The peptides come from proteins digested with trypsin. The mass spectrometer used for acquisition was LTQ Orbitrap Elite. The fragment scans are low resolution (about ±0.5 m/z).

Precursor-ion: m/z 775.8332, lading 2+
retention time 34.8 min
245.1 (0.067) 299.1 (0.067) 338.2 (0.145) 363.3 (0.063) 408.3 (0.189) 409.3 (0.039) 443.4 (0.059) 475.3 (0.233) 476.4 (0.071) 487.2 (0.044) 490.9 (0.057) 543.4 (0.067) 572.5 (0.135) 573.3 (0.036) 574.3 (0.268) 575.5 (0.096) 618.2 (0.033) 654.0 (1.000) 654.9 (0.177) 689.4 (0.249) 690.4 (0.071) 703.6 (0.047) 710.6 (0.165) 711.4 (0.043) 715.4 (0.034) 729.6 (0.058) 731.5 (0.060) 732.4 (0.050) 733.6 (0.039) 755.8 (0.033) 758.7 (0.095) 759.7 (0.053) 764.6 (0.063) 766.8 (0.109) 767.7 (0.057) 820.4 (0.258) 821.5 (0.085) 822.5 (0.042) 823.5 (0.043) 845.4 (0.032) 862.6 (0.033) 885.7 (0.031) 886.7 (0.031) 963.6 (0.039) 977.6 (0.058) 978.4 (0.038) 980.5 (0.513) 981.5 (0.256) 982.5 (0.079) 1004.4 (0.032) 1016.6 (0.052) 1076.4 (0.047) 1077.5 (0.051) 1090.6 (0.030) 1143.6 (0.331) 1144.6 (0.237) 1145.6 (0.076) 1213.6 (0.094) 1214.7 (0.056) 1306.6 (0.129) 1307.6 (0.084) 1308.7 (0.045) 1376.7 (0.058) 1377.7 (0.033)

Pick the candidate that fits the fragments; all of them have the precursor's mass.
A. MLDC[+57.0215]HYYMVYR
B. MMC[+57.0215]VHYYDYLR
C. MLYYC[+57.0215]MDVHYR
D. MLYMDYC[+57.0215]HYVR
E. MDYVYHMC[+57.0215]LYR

C: MLYYC[+57.0215]MDVHYR.

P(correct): 99%
Fragment assignments:
245.1 → b2
338.2 → y2
408.3 → b3
409.3 → b3 13C
475.3 → y3
476.4 → y3 13C
490.9 → y7 2+
543.4 → a4
572.5 → y8 2+
574.3 → y4
575.5 → y4 13C
654.0 → y9 2+
689.4 → y5
690.4 → y5 13C
710.6 → y10 2+
766.8 → parent-H2O 2+
820.4 → y6
821.5 → y6 13C
980.5 → y7
981.5 → y7 13C
1076.4 → b8
1143.6 → y8
1144.6 → y8 13C
1213.6 → b9
1214.7 → b9 13C
1306.6 → y9
1307.6 → y9 13C
1376.7 → b10
1377.7 → b10 13C